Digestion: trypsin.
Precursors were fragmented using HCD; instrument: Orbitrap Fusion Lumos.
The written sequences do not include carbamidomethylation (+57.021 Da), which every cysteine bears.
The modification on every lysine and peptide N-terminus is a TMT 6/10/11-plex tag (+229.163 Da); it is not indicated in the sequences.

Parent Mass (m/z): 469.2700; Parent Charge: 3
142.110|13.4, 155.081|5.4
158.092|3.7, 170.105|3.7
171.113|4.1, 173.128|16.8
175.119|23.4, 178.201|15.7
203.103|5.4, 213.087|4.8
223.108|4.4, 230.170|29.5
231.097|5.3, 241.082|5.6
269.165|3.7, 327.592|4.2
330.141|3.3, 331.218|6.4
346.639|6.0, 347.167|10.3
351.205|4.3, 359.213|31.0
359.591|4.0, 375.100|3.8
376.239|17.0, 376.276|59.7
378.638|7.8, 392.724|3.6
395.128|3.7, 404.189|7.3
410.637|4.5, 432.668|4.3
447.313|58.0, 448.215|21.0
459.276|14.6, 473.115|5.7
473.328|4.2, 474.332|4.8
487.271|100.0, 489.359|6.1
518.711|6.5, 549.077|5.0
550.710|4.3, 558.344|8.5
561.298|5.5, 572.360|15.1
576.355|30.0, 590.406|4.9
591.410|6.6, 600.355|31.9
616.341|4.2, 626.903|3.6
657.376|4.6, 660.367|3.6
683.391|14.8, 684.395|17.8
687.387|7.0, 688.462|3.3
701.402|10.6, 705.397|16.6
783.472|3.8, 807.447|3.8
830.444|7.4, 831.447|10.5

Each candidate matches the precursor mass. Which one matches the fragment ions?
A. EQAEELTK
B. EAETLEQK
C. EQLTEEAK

Option C.

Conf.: very strong, 99%
Assigned peaks: b(2) (487.27), y(1) (376.28), y(2) (447.31), b(3) (600.36), b(1) (359.21), y(3) (576.36), tag ion (230.17), y(4) (705.40), a(3) (572.36), b(4)-H2O (683.39), a(2) (459.28), b(4) (701.40), y(3)-H2O (558.34), b(5) (830.44), y(4)-H2O (687.39), a(1) (331.22), TE-CO internal (203.10), TE internal (231.10), TE-H2O internal (213.09)